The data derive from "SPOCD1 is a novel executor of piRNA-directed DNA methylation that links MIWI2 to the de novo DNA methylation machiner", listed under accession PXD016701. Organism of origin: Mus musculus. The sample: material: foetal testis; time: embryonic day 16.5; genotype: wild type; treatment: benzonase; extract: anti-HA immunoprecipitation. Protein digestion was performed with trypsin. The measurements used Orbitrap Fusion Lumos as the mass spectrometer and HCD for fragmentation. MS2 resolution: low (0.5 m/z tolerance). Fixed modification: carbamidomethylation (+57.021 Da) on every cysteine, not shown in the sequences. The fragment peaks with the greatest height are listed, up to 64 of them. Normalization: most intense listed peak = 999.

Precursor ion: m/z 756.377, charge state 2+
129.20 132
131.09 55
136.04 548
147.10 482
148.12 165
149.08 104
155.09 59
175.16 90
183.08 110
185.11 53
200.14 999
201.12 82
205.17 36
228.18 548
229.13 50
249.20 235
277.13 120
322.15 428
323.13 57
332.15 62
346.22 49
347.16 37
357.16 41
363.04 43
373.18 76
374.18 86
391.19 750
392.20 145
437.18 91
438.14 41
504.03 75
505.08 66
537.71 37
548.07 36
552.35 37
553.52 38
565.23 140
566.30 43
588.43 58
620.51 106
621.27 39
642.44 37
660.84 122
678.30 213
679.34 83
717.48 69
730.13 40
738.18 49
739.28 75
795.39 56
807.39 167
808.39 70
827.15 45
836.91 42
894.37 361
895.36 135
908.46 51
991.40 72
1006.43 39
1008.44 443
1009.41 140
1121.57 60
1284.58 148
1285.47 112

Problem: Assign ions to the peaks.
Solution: 175.16 -> y1, 322.15 -> y2, 437.18 -> y3, 565.23 -> y4, 678.30 -> y5, 807.39 -> y6, 894.37 -> y7, 1008.44 -> y8, 1121.57 -> y9, 1284.58 -> y10, 228.18 -> b2, 391.19 -> b3, 991.40 -> y8-NH3, 373.18 -> b3-H2O, 374.18 -> b3-NH3, 200.14 -> a2, 363.04 -> a3, 136.04 -> imm(Y), 392.20 -> b3 isotope, 566.30 -> y4 isotope, 679.34 -> y5 isotope, 808.39 -> y6 isotope, 895.36 -> y7 isotope, 1009.41 -> y8 isotope, 1285.47 -> y10 isotope

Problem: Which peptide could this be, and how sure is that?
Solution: NLYINSELQDFR
Estimated probability: 0.99

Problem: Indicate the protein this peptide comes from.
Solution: Slit homolog 2 protein (Slit2, Q9R1B9), residues 1302 to 1313.

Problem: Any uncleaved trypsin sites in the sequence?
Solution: Zero missed sites.

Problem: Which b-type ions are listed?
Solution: b2 and b3.